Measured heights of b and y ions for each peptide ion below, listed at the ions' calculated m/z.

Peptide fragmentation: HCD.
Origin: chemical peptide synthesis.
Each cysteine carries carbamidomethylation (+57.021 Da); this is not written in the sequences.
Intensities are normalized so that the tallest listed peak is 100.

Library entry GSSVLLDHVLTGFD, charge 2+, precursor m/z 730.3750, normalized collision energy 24
134.045 9 y1+
145.061 2 b2+
232.093 3 b3+
281.113 66 y2+
331.161 13 b4+
338.135 36 y3+
439.182 78 y4+
444.245 11 b5+
454.745 1 b9++
511.287 3 b10++
552.266 10 y5+
557.329 6 b6+
561.811 8 b11++
590.322 18 b12++
614.832 3 y11++
651.335 2 y6+
658.348 2 y12++
663.856 26 b13++
672.356 3 b7+
701.864 5 y13++
788.394 5 y7+
809.415 8 b8+
903.421 17 y8+
908.484 31 b9+
1016.505 29 y9+
1021.568 100 b10+
1122.615 62 b11+
1129.589 30 y10+
1179.637 56 b12+
1228.657 3 y11+
1315.689 1 y12+
1326.705 3 b13+

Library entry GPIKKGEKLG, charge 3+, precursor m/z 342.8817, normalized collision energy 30
155.081 53 b2+
189.123 25 y2+
268.166 6 b3+
316.192 13 y6++
317.218 21 y3+
380.240 85 y7++
396.261 2 b4+
419.761 13 b8++
436.782 98 y8++
446.261 8 y4+
476.303 4 b9++
485.308 19 y9++
503.282 45 y5+
631.377 100 y6+
710.420 4 b7+
759.472 28 y7+
872.556 2 y8+

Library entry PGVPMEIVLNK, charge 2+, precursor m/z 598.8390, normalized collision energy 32
147.113 4 y1+
155.081 96 b2+
254.150 50 b3+
261.156 10 y2+
351.203 2 b4+
374.240 10 y3+
472.268 25 y8++
473.308 10 y4+
521.802 2 y9++
586.392 6 y5+
611.286 4 b6+
715.435 9 y6+
724.370 3 b7+
823.438 3 b8+
846.475 9 y7+
943.528 100 y8+
1042.597 3 y9+
1099.618 7 y10+

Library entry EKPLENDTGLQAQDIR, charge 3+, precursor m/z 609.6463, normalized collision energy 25
175.119 11 y1+
258.145 4 b2+
266.148 3 y4++
288.203 37 y2+
299.166 6 b5++
301.666 5 y5++
355.198 2 b3+
365.696 13 y6++
403.230 19 y3+
422.238 8 y7++
450.749 3 y8++
464.225 2 b8++
468.282 4 b4+
492.735 5 b9++
501.272 6 y9++
531.289 36 y4+
549.277 7 b10++
597.324 4 b5+
602.326 100 y5+
613.307 13 b11++
648.825 5 b12++
712.854 2 b13++
730.384 82 y6+
770.368 6 b14++
785.397 17 y14++
826.394 10 b7+
843.468 6 y7+
900.490 20 y8+
927.442 8 b8+
984.463 41 b9+
1097.547 17 b10+
1225.606 4 b11+
1230.607 2 y11+
1296.643 2 b12+

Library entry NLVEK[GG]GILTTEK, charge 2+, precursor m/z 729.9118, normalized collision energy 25
147.113 8 y1+
228.134 58 b2+
276.155 6 y2+
327.203 44 b3+
377.203 14 y3+
378.206 1 b6++
456.245 10 b4+
478.251 31 y4+
502.293 6 y8++
566.814 11 y9++
591.335 28 y5+
592.338 3 b10++
616.348 88 y10++
672.890 54 y11++
698.383 20 b5+
704.419 8 y6+
755.405 3 b6+
761.440 79 y7+
868.489 10 b7+
981.573 11 b8+
1003.578 41 y8+
1082.620 7 b9+
1132.621 100 y9+
1183.668 3 b10+
1231.689 66 y10+
1312.711 5 b11+

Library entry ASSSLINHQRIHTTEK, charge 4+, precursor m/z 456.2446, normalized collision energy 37
147.113 55 y1+
159.076 51 b2+
276.155 26 y2+
377.203 38 y3+
383.876 7 y9+++
421.890 4 y10+++
442.751 4 y7++
459.585 11 y11+++
478.251 45 y4+
497.279 11 y12+++
506.780 25 y8++
526.290 8 y13+++
575.310 54 y9++
584.311 2 y15+++
615.310 40 y5+
632.331 100 y10++
672.860 7 b12++
688.873 86 y11++
728.394 11 y6+
745.415 36 y12++
788.931 31 y13++
832.447 7 y14++
884.495 20 y7+
1012.553 27 y8+
1149.612 7 y9+
1263.655 11 y10+

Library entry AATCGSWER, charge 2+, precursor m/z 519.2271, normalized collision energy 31
143.081 21 b2+
175.119 14 y1+
244.129 7 b3+
304.162 6 y2+
397.666 22 y6++
448.190 13 y7++
490.241 10 y3+
577.273 18 y4+
634.294 100 y5+
794.325 62 y6+
895.373 46 y7+
966.410 4 y8+

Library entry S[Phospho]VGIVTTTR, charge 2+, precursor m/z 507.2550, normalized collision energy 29
175.119 3 y1+
267.074 7 b2+
276.167 2 y2+
289.169 2 y5++
324.096 10 b3+
345.711 2 y6++
374.222 1 y7++
377.214 7 y3+
437.180 3 b4+
478.262 46 y4+
577.330 100 y5+
690.414 55 y6+
747.436 73 y7+
846.504 3 y8+

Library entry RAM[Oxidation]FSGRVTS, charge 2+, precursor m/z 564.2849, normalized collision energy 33
106.050 8 y1+
207.098 69 y2+
228.146 7 b2+
306.166 4 y3+
375.181 7 b3+
411.706 100 b7++
461.240 19 b8++
511.764 100 b9++
519.289 52 y5+
522.249 12 b4+
606.321 17 y6+
609.281 15 b5+
666.303 8 b6+
753.389 16 y7+
900.424 7 y8+
971.461 13 y9+

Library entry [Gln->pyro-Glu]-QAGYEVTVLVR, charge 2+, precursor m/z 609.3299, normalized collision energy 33
175.119 24 y1+
183.076 4 b2+
240.098 14 b3+
274.187 12 y2+
387.271 28 y3+
403.161 31 b4+
486.340 20 y4+
532.204 18 b5+
587.388 100 y5+
631.272 3 b6+
686.456 75 y6+
732.320 3 b7+
815.499 63 y7+
978.562 1 y8+
1035.583 1 y9+

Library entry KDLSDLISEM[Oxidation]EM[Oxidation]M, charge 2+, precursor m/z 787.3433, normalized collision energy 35
150.058 23 y1+
244.129 23 b2+
297.094 100 y2+
357.213 33 b3+
393.224 5 b7++
426.136 8 y3+
444.245 12 b4+
501.261 2 b9++
559.272 33 b5+
573.172 22 y4+
574.779 5 b10++
672.356 56 b6+
785.440 71 b7+
789.246 9 y6+
872.472 10 b8+
1001.515 18 b9+
1148.550 7 b10+
1277.593 14 b11+

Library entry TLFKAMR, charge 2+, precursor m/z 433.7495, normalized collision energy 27
175.119 6 y1+
215.139 30 b2+
253.149 3 y4++
306.159 4 y2+
326.684 38 y5++
362.207 2 b3+
377.197 25 y3+
383.226 15 y6++
505.292 35 y4+
652.360 100 y5+
765.444 2 y6+